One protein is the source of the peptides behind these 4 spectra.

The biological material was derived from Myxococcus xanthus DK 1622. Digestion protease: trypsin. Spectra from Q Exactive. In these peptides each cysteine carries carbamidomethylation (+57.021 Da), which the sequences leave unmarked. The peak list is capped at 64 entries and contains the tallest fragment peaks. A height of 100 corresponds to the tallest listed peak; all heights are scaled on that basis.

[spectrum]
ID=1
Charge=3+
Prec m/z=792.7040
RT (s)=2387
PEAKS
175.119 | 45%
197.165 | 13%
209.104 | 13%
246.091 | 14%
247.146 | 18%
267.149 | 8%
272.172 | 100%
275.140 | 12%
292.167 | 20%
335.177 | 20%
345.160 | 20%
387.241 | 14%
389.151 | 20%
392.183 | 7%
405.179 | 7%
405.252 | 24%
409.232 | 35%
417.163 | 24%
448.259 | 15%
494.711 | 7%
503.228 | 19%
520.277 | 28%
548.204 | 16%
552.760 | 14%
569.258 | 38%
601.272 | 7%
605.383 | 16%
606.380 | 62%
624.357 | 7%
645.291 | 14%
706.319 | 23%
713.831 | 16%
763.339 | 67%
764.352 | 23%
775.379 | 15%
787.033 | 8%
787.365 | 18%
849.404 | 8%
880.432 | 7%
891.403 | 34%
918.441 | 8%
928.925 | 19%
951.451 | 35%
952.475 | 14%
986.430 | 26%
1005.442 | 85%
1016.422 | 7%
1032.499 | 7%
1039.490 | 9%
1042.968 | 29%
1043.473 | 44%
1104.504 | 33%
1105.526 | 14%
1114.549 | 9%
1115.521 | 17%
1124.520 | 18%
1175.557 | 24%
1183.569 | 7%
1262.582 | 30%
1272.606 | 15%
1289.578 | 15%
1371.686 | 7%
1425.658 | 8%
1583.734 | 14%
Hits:
1. KYLDCLSAYSAVNQGHCHPR - 0.99
Identified fragments: 175.119 (y1); 272.172 (y2); 275.140 (b2-NH3); 292.167 (b2); 387.241 (b3-H2O); 389.151 (int LDC); 392.183 (int YLD); 405.252 (b3); 409.232 (y3); 494.711 (y8-NH3²⁺); 503.228 (y8²⁺); 520.277 (b4); 552.760 (y9²⁺); 569.258 (y4); 601.272 (b10²⁺); 706.319 (y5); 763.339 (y6); 775.379 (b6-H2O); 787.033 (prec-NH3³⁺); 787.365 (prec-NH3³⁺+i); 880.432 (b7); 891.403 (y7); 928.925 (y16²⁺); 951.451 (b8); 986.430 (y17²⁺); 1005.442 (y8); 1042.968 (y18²⁺); 1043.473 (y18²⁺+i); 1104.504 (y9); 1115.521 (y19-H2O²⁺); 1124.520 (y19²⁺); 1175.557 (y10); 1262.582 (y11); 1272.606 (b11); 1371.686 (b12); 1425.658 (y12); 1583.734 (y14)

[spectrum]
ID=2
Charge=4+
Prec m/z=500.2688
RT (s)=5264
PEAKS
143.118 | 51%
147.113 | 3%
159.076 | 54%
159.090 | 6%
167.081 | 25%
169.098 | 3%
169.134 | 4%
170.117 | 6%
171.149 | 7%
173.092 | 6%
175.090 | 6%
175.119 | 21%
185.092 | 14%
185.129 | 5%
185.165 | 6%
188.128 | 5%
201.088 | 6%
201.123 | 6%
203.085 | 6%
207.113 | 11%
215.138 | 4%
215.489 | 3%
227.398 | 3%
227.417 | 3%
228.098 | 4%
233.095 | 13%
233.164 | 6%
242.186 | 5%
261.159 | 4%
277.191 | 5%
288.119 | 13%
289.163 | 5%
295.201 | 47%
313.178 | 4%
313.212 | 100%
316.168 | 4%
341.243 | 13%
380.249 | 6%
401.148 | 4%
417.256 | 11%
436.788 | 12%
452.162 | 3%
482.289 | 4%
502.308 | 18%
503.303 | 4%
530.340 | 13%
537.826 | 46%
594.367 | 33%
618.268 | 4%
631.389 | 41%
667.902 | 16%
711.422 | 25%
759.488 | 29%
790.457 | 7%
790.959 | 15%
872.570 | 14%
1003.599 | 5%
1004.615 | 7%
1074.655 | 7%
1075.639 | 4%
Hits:
1. SAEMGTSFLAMLKTLKNR - 0.99
Identified fragments: 159.076 (b2); 173.092 (int AE-CO); 175.090 (int AM-CO); 175.119 (y1); 185.129 (int LA); 201.088 (int AE); 203.085 (int AM); 215.138 (int TL); 233.164 (int FL-CO); 242.186 (int LK); 261.159 (int FL); 288.119 (b3); 289.163 (y2); 316.168 (int LAM); 380.249 (y6²⁺); 401.148 (b4-H2O); 417.256 (y3); 436.788 (y7²⁺); 502.308 (y8²⁺); 530.340 (y4); 537.826 (y9²⁺); 594.367 (y10²⁺); 631.389 (y5); 667.902 (y11²⁺); 711.422 (y12²⁺); 759.488 (y6); 790.457 (y14²⁺); 872.570 (y7); 1003.599 (y8); 1074.655 (y9)

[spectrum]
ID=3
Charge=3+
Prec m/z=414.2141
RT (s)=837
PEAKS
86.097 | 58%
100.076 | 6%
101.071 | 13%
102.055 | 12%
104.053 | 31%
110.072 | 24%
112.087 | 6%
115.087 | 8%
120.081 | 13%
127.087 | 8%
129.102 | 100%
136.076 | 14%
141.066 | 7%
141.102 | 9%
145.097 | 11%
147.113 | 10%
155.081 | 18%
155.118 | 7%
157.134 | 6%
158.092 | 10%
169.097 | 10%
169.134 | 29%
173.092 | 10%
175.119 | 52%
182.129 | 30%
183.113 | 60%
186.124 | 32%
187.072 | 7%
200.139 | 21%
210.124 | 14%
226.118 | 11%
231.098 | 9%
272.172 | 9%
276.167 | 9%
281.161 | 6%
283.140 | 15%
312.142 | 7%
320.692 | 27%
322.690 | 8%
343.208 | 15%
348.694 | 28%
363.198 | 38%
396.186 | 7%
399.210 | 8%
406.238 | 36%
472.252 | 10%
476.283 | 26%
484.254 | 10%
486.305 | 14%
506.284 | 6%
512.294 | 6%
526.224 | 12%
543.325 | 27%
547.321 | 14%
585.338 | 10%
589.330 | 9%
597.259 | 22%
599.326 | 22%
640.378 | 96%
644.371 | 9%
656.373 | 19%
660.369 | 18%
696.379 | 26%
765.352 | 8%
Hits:
1. STEHAAPALSTR - 0.99
Identified fragments: 86.097 (imm. L/I); 102.055 (imm. E); 110.072 (imm. H); 112.087 (imm. R-NH3); 158.092 (y1-NH3); 175.119 (y1); 276.167 (y2); 322.690 (y6²⁺); 363.198 (y3); 476.283 (y4); 526.224 (b5); 547.321 (y5); 597.259 (b6); 644.371 (y6); 765.352 (b8)

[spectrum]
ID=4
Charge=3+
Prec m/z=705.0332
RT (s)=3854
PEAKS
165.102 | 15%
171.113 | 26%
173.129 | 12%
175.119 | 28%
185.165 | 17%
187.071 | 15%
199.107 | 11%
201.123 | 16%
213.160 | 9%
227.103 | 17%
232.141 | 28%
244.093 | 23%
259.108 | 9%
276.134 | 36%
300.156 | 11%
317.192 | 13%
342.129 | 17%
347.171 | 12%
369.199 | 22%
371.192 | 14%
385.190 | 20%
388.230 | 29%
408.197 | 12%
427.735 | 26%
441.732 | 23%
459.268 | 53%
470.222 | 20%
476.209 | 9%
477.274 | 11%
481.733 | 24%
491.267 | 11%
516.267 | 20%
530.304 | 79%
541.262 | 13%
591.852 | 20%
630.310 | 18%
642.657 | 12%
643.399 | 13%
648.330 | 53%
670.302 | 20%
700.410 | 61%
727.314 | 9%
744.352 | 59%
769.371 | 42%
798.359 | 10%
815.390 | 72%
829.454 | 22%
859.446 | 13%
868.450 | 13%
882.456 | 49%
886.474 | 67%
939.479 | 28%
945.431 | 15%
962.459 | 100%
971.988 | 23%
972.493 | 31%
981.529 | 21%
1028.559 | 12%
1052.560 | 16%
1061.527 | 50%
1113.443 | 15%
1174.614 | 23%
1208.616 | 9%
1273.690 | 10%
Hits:
1. GIPEDKAEVIVFANNFHGR - 0.99
Identified fragments: 171.113 (b2); 175.119 (y1); 232.141 (y2); 300.156 (int AEV); 342.129 (int PED); 369.199 (y3); 408.197 (y7²⁺); 470.222 (int PEDK); 481.733 (y8²⁺); 516.267 (y4); 541.262 (int PEDKA); 630.310 (y5); 648.330 (y17³⁺); 670.302 (int PEDKAE); 744.352 (y6); 798.359 (y7-NH3); 815.390 (y7); 939.479 (b9); 945.431 (y8-NH3); 962.459 (y8); 971.988 (y17²⁺); 972.493 (y17²⁺+i); 1052.560 (b10); 1061.527 (y9); 1174.614 (y10); 1273.690 (y11)
Looks chimeric with: FQAESYGSQDLGEGLAAAAAR [z=3] - 276.134 (b2); 317.192 (y3); 347.171 (b3); 388.230 (y4); 459.268 (y5); 530.304 (y6); 700.410 (y8); 829.454 (y9); 886.474 (y10); 1113.443 (b10)

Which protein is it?
ornithine aminotransferase (rocD, Q1CVT9).

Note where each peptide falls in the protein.
STEHAAPALSTR (2-13), KYLDCLSAYSAVNQGHCHPR (49-68), GIPEDKAEVIVFANNFHGR (134-152), SAEMGTSFLAMLKTLKNR (320-337).

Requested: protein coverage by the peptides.
69 out of 406 residues (17%).